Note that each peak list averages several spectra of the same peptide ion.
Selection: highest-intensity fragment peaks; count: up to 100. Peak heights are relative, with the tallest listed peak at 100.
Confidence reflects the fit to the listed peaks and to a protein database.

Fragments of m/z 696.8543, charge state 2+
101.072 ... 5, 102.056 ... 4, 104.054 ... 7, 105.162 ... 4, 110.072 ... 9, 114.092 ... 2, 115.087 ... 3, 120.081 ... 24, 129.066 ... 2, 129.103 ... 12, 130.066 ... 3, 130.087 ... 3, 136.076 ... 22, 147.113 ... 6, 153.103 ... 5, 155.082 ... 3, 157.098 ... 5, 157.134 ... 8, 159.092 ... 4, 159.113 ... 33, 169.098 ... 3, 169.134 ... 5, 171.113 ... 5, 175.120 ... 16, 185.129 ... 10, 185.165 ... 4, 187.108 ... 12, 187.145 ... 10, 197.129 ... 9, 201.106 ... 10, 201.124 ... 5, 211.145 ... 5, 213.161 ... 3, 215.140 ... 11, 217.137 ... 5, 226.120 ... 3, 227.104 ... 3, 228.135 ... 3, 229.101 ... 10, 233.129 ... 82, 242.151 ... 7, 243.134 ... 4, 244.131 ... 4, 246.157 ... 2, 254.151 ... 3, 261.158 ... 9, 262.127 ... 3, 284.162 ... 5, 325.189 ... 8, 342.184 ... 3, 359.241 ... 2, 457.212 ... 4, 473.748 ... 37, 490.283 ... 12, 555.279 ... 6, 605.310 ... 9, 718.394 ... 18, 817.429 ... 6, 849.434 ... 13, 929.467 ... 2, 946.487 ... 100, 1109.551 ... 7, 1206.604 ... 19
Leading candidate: SVPYPMLDMIAR, probability 99%
PTMs: none
Elemental formula: C62H101N15O17S2
Monoisotopic mass: 1391.6941 Da
Explained intensity: 58%
Cleavages seen: 10 of 11
Source protein: Uncharacterized protein YbjS (ybjS, P75821)
Organism: Escherichia coli
Order not shown by the fragments: S1-V2
Matched peaks: 104.05 [Imm-M] | 136.08 [Imm-Y] | 157.13 [IA-CO internal] | 159.11 [a2] | 169.10 [b2-H2O] | 169.13 [VP-CO internal] | 175.12 [y1] | 185.13 [IA internal] | 187.11 [b2] | 197.13 [VP internal] | 201.11 [PM-CO internal] | 229.10 [PM internal] | 246.16 [y2] | 284.16 [b3] | 342.18 [PML internal] | 359.24 [y3] | 457.21 [PMLD internal] | 473.75 [y8 2+] | 490.28 [y4] | 555.28 [y9 2+] | 605.31 [y5] | 718.39 [y6] | 849.43 [y7] | 929.47 [y8-NH3] | 946.49 [y8] | 1109.55 [y9] | 1206.60 [y10]

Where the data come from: The sample under study is from Escherichia coli. Fragmentation technique: HCD.